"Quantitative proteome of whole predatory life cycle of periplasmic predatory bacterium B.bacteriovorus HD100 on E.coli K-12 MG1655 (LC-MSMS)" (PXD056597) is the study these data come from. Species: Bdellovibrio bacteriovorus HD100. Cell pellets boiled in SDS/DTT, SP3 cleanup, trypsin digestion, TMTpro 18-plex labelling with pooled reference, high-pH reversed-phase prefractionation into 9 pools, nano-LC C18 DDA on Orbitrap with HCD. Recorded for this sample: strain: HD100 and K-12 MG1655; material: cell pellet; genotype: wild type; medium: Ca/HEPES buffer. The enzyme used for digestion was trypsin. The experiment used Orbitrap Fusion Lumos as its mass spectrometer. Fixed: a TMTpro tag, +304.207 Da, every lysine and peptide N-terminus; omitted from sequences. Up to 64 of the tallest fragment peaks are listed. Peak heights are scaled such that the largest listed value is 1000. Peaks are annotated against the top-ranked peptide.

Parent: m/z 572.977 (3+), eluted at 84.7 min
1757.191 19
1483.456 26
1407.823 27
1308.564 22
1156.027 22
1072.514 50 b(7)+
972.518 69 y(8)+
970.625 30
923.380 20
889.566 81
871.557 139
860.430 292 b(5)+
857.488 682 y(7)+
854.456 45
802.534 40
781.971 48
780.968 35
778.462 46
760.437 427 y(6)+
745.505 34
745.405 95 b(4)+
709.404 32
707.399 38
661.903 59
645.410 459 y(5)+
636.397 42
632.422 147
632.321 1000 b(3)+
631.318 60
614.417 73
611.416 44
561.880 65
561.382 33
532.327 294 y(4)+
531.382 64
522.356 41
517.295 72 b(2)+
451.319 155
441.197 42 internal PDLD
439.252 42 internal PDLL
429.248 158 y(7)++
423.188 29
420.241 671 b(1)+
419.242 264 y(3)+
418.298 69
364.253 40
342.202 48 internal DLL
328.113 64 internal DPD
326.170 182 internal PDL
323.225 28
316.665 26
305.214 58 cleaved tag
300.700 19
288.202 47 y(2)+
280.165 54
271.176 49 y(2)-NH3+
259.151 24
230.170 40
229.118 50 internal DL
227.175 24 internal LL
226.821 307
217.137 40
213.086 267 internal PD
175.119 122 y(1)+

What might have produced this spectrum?
1) DPDLDPDLLMLR - 99%

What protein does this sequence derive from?
Uncharacterized protein (Bd0857, Q6MPJ6), residues 183 to 194.

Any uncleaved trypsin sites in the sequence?
No.